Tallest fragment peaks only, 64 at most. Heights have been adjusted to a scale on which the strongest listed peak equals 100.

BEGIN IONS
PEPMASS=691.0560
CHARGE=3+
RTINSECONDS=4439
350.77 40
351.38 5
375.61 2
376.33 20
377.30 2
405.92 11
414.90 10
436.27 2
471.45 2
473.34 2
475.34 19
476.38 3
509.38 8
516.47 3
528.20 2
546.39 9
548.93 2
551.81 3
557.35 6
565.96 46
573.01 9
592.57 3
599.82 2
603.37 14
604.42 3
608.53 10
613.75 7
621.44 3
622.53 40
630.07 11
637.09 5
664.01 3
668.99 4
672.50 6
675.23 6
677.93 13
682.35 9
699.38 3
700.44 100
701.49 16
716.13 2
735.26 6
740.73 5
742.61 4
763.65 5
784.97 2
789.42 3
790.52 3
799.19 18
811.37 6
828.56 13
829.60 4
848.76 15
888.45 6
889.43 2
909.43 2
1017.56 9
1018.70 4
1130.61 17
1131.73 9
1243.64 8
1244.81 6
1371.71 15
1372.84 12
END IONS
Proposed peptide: VHQYFNVELIQPGAVK(tmt)
Est. probability: 99%
PTMs: a TMT 6/10/11-plex tag on K16; Elemental formula: C94[13C]4H152N23[15N]O25; Share of listed intensity explained: 75%; Source protein: Complement C3 (C3, P01024); Residues: 1463-1478; Protein's organism: Homo sapiens; Observed mass: 2070.146 Da; Residues the ladder does not order: V1-Y4
Annotation:
350.77: y5²⁺
376.33: y1
377.30: y1 M+1
414.90: y6²⁺
471.45: y7²⁺
475.34: y2
476.38: y2 M+1
509.38: b8²⁺
528.20: b4
546.39: y3
565.96: b9²⁺
592.57: y9²⁺
603.37: y4
604.42: y4 M+1
622.53: b10²⁺
675.23: b5
700.44: y5
701.49: y5 M+1
789.42: b6
799.19: b14²⁺
828.56: y6
829.60: y6 M+1
848.76: b15²⁺
888.45: b7
889.43: b7 M+1
1017.56: b8
1018.70: b8 M+1
1130.61: b9
1131.73: b9 M+1
1243.64: b10
1244.81: b10 M+1
1371.71: b11
1372.84: b11 M+1

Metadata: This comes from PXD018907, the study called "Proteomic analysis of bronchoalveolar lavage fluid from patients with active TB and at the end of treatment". Sample: Homo sapiens. BALF supernatant filtered, concentrated, albumin/IgG depleted, acetone precipitated, FASP trypsin digestion, TMT 10-plex labelling, pooled, C18 StageTip high-pH fractionation (10 fractions); nanoLC C18, Orbitrap Fusion Lumos, positive DDA SPS-MS3. Conditions of this sample: material: bronchoalveolar lavage fluid supernatant; mixed groups: active TB pretreatment and end of treatment in one TMT set; extract: albumin and IgG depleted, C18 StageTip fractionated peptides; fraction: fraction 9. Protease for the digest: trypsin. How were the spectra acquired? On Orbitrap Fusion Lumos, using CID. Expect fragment mass errors of up to 0.5 m/z.